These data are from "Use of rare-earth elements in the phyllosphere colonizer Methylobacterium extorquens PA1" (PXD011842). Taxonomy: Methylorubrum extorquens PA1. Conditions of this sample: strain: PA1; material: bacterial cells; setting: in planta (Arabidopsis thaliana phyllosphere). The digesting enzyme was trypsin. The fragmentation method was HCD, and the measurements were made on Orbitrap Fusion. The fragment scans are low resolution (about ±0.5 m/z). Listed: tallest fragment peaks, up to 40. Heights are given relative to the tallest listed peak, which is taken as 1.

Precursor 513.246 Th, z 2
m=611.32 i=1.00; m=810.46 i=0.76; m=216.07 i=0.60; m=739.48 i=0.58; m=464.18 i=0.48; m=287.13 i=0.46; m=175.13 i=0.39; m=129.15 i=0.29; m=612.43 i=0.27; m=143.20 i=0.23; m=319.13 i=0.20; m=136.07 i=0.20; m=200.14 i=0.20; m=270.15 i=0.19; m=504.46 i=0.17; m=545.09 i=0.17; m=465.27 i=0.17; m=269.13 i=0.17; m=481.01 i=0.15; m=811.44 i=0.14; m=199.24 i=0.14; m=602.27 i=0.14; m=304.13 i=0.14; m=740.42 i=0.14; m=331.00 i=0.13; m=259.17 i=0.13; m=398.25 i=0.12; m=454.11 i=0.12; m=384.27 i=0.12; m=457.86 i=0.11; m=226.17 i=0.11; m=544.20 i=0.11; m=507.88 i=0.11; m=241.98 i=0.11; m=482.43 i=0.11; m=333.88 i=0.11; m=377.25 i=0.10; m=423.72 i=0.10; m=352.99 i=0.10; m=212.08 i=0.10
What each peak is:
- y1 +R, 175.13
- y3 +AM, 377.25
- y4 +S, 464.18
- y5 +F, 611.32
- y6 +Q, 739.48
- y7 +A, 810.46
- b2 +TN, 216.07
- b3 +A, 287.13
- b3-H2O, 269.13
- b3-NH3, 270.15
- b4-NH3, 398.25
- b5-H2O, 544.20
- a3, 259.17
- precursor-H2O^2+, 504.46
- y4 isotope, 465.27
- y5 isotope, 612.43
- y6 isotope, 740.42
- y7 isotope, 811.44
Putative peptide: TNAQFSAMR (prob. 99%)
Mods: none
Formula: C42H68N14O14S
Monoisotopic mass: 1024.4760 Da
Intensity explained: 65%
Backbone bonds with an ion: 6 of 8
From protein: C4-dicarboxylate ABC transporter (dctP, A0A1S1P477)
Location: 81-89
Taxon: Methylorubrum extorquens
Neutral mass: 1024.477 Da
Residues whose order the peaks leave open: T1-N2, A7-M8